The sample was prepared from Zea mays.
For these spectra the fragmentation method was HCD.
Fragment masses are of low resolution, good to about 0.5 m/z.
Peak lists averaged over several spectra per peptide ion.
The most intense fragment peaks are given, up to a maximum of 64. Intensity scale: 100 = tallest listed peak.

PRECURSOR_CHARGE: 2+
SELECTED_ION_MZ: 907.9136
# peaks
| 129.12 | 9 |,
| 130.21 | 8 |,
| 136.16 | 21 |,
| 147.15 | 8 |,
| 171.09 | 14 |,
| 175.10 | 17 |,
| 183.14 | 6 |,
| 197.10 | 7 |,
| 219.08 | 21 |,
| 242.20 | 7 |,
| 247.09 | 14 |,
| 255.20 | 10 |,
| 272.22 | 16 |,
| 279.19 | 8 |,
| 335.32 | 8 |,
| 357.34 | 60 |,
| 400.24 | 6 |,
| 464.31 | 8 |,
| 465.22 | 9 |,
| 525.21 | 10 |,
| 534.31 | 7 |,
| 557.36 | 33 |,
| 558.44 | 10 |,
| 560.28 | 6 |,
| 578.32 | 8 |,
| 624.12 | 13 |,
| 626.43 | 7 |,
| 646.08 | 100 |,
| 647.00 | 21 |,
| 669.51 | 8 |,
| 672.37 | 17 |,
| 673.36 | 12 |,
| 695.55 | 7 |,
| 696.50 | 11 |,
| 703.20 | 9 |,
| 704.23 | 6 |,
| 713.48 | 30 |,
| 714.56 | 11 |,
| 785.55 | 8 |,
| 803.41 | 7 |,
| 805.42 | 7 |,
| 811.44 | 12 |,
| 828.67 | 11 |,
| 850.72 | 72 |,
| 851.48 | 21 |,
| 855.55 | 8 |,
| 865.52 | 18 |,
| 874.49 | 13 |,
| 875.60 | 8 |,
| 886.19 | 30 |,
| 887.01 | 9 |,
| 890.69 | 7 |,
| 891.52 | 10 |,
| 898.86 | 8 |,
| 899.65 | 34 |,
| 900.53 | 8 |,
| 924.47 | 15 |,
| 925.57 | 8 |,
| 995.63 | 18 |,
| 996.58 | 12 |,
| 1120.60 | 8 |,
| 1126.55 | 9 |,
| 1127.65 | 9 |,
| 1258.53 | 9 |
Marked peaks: 175.10 (y1); 272.22 (y2); 557.36 (y5); 713.48 (y6); 646.08 (y11^2); 850.72 (y14^2); 247.09 (b2); 525.21 (b4); 672.37 (b5); 803.41 (b6); 874.49 (b7); 1258.53 (b10); 255.20 (y2-17); 695.55 (y6-18); 696.50 (y6-17); 811.44 (y7-17); 995.63 (y9-17); 219.08 (a2); 898.86 (precursor-18^2); 136.16 (imm(Y)); 558.44 (y5+i); 714.56 (y6+i); 875.60 (b7+i); 996.58 (y9-17+i)
Candidate sequences: {"DMYDFMALDRPSTPR": "very strong, 99%"}
Modified residues: none; Calculated mass: 1813.8127 Da; Bond coverage: 10 of 14; Stretches of unproven order: Y3-D4, L8-D9, P11-T13